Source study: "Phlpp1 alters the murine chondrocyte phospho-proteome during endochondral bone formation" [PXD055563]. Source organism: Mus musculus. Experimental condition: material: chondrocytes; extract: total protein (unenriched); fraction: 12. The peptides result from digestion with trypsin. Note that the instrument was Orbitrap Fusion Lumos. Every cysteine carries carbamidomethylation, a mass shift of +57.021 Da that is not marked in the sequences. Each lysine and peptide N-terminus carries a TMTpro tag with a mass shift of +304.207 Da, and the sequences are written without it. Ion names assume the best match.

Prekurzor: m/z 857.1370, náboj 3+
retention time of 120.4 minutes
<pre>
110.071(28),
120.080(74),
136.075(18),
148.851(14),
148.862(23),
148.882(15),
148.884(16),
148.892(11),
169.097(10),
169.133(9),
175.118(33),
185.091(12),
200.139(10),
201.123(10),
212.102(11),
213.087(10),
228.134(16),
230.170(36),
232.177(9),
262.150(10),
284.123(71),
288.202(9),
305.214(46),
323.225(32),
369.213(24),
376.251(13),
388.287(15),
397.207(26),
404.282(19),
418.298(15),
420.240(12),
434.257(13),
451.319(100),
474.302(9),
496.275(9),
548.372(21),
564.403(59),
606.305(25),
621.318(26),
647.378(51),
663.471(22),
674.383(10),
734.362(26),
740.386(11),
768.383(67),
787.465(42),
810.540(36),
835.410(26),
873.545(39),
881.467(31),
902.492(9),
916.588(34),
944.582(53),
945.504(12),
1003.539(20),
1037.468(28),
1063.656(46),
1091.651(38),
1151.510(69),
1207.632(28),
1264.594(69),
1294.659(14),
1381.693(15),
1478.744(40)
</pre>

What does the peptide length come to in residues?
Its length is 21 residues.

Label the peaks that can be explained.
y_1 at 175.118 | y_2 at 262.150 | y_4 at 474.302 | y_6 at 674.383 | y_7 at 787.465 | y_8 at 902.492 | y_9 at 1003.539 | y_11 at 1207.632 | y_12 at 1294.659 | y_13 at 1381.693 | y_14 at 1478.744 | b_3 at 647.378 | b_5 at 873.545 | b_6 at 944.582 | b_7 at 1091.651 | a_6 at 916.588 | a_7 at 1063.656 | imm. F at 120.080 | cleaved tag at 305.214

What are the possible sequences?
1. RADILAFPSSGFTDLAEIVSR | 0.99

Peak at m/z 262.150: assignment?
m/z 262.150 is due to y_2, that is, the last 2 residues (SR), charge 1+.

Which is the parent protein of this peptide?
Patatin-like phospholipase domain-containing protein 6 (Pnpla6, Q3TRM4), residues 1260 to 1280.

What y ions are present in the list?
y1, y2, y4, y6, y7, y8, y9, y11, y12, y13 and y14.

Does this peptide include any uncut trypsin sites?
1 in total, after R1.